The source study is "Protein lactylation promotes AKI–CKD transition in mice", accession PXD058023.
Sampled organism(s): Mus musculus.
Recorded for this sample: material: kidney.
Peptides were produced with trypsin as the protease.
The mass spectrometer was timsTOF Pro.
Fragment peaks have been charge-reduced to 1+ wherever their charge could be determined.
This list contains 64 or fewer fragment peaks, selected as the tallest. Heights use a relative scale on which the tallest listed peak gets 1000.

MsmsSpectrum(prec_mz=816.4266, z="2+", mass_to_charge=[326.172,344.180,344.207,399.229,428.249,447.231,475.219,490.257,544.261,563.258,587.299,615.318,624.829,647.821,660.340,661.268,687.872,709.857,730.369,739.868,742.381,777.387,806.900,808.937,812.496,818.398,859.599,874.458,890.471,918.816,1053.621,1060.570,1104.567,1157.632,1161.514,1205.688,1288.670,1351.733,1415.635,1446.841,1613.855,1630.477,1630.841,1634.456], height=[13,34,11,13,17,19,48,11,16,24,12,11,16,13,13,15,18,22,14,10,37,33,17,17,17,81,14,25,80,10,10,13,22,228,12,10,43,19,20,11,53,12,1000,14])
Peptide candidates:
1. ITEMPGIIK(+86.04)DLC(+57.02)R 90%
Formula: C70H122N18O22S2
Calculated mass: 1630.8422 Da
Precursor mass error: -2.2 ppm
Intensity explained: 26%
Bond coverage: 6 of 12
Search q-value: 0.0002
Taxon: Mus musculus
Stretches of unproven order: I1-E3, G6-I7, D10-R13
Matched peaks: 563.258 y(4), 777.387 y(5), 890.471 y(6), 1060.570 y(8), 1157.632 y(9), 1288.670 y(10), 344.180 b(3), 475.219 b(4), 742.381 b(7), 326.172 b(3)-H2O